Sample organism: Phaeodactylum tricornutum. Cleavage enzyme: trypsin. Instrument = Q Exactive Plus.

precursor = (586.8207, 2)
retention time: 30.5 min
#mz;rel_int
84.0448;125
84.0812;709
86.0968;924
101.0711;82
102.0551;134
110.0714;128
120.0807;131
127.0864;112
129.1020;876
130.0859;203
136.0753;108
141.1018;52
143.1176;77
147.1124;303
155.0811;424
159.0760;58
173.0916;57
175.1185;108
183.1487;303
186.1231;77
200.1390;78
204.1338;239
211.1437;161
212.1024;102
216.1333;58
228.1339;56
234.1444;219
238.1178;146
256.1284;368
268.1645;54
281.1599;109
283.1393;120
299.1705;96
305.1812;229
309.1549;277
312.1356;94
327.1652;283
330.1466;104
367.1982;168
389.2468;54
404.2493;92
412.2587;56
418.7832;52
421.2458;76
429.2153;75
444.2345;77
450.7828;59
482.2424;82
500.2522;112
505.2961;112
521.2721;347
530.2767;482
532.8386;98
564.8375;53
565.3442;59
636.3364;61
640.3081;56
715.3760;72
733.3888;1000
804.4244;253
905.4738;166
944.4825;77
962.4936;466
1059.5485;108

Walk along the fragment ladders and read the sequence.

For precursor m/z 586.8207 and charge 2+: neutral mass 1171.627 Da.

y series | from C-terminus | start H2O + H+ (19.018):
y1 147.1124: +128.0946 = K
y2 234.1444: +87.0320 = S
y3 305.1812: +71.0368 = A
y4 404.2493: +99.0681 = V
y5 505.2961: +101.0468 = T
y6 636.3364: +131.0403 = M
y7 733.3888: +97.0524 = P
y8 804.4244: +71.0356 = A
y9 905.4738: +101.0494 = T
y10 962.4936: +57.0198 = G
y11 1059.5485: +97.0549 = P
Step from the last y ion to MH+: 113.09 = L/I

The b ions, taken from the N-terminus, build up from a proton (1.007):
b2 211.1437: +210.1364 = tentatively L/I + P, order unknown
b3 268.1645: +57.0208 = G

The peptide matched here is LPGTAPMTVASK; its mass is calculated as 1171.627 Da. The ladders do not distinguish L from I.

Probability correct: 0.99
Fragment ions:
84.0812 immonium K-17
86.0968 immonium L/I
127.0864 int(PG-28)
129.1020 y1-18
130.0859 y1-17
147.1124 y1
155.0811 int(PG)
159.0760 int(GT)
173.0916 int(TA)
183.1487 a2
211.1437 b2
216.1333 y2-18
234.1444 y2
238.1178 int(PGT-18)
256.1284 int(PGT)
268.1645 b3
305.1812 y3
312.1356 int(PMT-18)
327.1652 int(PGTA)
330.1466 int(PMT)
367.1982 y7^2
404.2493 y4
429.2153 int(PMTV)
444.2345 y9-18^2
500.2522 int(PMTVA)
505.2961 y5
521.2721 y11-18^2
530.2767 y11^2
636.3364 y6
715.3760 y7-18
733.3888 y7
804.4244 y8
905.4738 y9
944.4825 y10-18
962.4936 y10
1059.5485 y11